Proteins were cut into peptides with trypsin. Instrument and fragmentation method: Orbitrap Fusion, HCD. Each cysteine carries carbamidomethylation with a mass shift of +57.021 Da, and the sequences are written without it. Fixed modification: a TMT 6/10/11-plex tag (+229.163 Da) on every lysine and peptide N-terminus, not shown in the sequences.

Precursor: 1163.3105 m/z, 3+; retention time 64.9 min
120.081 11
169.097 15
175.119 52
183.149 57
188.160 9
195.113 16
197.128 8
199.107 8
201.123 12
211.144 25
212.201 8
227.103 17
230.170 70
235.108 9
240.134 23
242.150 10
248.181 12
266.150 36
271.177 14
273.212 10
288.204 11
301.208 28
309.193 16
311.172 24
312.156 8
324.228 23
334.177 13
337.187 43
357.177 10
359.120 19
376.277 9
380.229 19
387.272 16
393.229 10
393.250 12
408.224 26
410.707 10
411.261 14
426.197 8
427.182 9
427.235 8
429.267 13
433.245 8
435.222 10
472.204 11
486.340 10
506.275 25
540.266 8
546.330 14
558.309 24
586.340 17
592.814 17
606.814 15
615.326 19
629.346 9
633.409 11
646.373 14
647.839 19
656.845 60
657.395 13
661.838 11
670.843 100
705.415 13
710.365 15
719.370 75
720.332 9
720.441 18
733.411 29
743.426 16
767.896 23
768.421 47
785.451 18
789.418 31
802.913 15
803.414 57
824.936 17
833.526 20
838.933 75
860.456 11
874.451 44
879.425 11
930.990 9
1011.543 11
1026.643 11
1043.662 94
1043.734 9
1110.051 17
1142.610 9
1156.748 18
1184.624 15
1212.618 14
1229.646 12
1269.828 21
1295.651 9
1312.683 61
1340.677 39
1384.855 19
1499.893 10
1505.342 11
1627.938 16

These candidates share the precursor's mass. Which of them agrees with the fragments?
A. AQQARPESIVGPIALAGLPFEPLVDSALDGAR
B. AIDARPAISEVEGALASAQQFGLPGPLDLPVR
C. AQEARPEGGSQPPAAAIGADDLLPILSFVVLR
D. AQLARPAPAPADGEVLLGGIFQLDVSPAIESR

Option C, AQEARPEGGSQPPAAAIGADDLLPILSFVVLR. In terms of matched b and y ions, the counts are 4 for A, 2 for B, 32 for C and 3 for D.

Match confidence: 0.99
Interpreted peaks: y1 +R = 175.119, y2 +L = 288.204, y3 +V = 387.272, y4 +V = 486.340, y5 +F = 633.409, y6 +S = 720.441, y7 +L = 833.526, y9 +PI = 1043.662, y10 +L = 1156.748, y11 +L = 1269.828, y12 +D = 1384.855, y13 +D = 1499.893, y15 +GA = 1627.938, b1 +A = 301.208, b2 +Q = 429.267, b3 +E = 558.309, b4 +A = 629.346, b5 +R = 785.451, b5 2+ = 393.229, b7 +PE = 1011.543, b7 2+ = 506.275, b10 +GGS = 1212.618, b10 2+ = 606.814, b11 +Q = 1340.677, b11 2+ = 670.843, b12 2+ +P = 719.370, b13 2+ +P = 767.896, b14 2+ +A = 803.414, b15 2+ +A = 838.933, b16 2+ +A = 874.451, b17 2+ +I = 930.990, b21 2+ = 1110.051, y2-NH3 = 271.177, y9-NH3 = 1026.643, b2-H2O = 411.261, b5-NH3 = 768.421, b6-NH3 2+ = 433.245, b11-H2O 2+ = 661.838, b12-H2O 2+ = 710.365, a1 = 273.212, a10 = 1184.624, a11 = 1312.683, internal-PA = 169.097, internal-LP-CO = 183.149, internal-PP = 195.113, internal-PE-CO = 199.107, internal-LS = 201.123, internal-LP = 211.144, internal-PE = 227.103, internal-SF = 235.108, internal-PAA = 240.134, internal-AIG = 242.150, internal-PPA = 266.150, internal-PAAA = 311.172, internal-LLP = 324.228, internal-SFV = 334.177, internal-PPAA = 337.187, internal-IGAD = 357.177, internal-GADD = 359.120, internal-PPAAA = 408.224, internal-PILSFV = 657.395, immonium F = 120.081, tag ion = 230.170